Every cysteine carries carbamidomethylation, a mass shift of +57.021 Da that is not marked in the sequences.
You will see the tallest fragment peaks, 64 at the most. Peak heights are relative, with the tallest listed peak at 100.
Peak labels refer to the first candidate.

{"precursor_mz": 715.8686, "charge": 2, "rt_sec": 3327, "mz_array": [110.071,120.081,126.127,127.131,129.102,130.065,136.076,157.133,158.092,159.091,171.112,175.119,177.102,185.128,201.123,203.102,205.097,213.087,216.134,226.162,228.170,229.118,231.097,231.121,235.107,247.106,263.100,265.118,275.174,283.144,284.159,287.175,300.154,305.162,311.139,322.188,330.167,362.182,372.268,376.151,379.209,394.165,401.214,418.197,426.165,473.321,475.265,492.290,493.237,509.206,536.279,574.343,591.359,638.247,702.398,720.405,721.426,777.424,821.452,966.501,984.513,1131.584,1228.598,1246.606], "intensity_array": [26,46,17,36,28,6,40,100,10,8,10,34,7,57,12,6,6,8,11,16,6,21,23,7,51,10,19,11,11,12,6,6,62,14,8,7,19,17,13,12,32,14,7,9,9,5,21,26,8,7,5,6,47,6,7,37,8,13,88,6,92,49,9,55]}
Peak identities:
- y1, 175.119
- y2, 322.188
- y3, 379.209
- y4, 492.290
- y5, 591.359
- y6, 720.405
- y7, 821.452
- y8, 984.513
- y9, 1131.584
- y10, 1246.606
- b2, 185.128
- b3, 300.154
- y1-NH3, 158.092
- y2-NH3, 305.162
- y3-NH3, 362.182
- y4-NH3, 475.265
- y6-H2O, 702.398
- y8-H2O, 966.501
- y10-H2O, 1228.598
- a2, 157.133
- internal-LG, 171.112
- internal-GF-CO, 177.102
- internal-LD-CO, 201.123
- internal-TE-CO, 203.102
- internal-GF, 205.097
- internal-TE-H2O, 213.087
- internal-LD, 229.118
- internal-TE, 231.097
- internal-DF-CO, 235.107
- internal-YT-H2O, 247.106
- internal-DF, 263.100
- internal-YT, 265.118
- internal-FY-CO, 283.144
- internal-FY, 311.139
- internal-TEV, 330.167
- internal-DFY, 426.165
- imm. F, 120.081
- imm. Y, 136.076
What it could be:
1. ALDFYTEVLGFR (prob. 99%)
Calculated mass: 1429.7242 Da
Matched intensity: 79%
Bonds covered: 10 of 11
From protein: VOC family protein (KCV87_06940, A0AA45L9G7)
Residues: 16-27
Species: Actinosynnema pretiosum

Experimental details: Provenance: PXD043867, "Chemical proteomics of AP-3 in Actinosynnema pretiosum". Organism: Actinosynnema pretiosum. Recorded for this sample: strain: ATCC 31280; material: mycelium cell lysate; genotype: wild type; extract: photoaffinity probe pull-down, streptavidin enrichment; tmt mix: dead-YNE control probe (126) and QG-YNE AP-3 probe (127). Enzyme used for proteolysis: trypsin. The fragmentation method was HCD, and the measurements were made on Orbitrap Fusion Lumos.